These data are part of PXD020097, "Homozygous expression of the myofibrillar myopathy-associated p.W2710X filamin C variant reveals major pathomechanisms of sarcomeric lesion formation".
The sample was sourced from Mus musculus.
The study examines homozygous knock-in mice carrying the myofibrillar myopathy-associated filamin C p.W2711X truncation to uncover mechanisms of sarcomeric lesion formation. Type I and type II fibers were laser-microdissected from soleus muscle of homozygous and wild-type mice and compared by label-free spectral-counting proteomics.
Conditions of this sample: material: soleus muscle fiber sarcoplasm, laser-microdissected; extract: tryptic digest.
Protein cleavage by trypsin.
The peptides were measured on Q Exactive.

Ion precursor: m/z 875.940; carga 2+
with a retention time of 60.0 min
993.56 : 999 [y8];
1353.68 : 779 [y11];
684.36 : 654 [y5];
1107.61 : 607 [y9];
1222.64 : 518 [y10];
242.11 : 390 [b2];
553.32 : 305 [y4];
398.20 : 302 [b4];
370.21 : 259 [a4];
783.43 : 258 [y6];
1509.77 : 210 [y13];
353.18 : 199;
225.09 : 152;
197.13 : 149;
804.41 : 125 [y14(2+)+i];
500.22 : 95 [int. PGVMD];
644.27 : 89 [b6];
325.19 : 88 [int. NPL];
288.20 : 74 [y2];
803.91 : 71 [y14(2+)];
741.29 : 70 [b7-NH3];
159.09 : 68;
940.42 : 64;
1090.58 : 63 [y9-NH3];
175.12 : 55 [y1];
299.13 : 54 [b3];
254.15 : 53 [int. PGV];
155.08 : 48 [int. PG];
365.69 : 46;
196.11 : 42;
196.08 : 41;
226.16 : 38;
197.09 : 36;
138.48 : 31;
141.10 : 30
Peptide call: [Carbamidomethyl]-SPGVMDNPLVMHQLR (confidence 0.55); another sequence or form (confidence 0.45)
Neutral mass: 1749.865 Da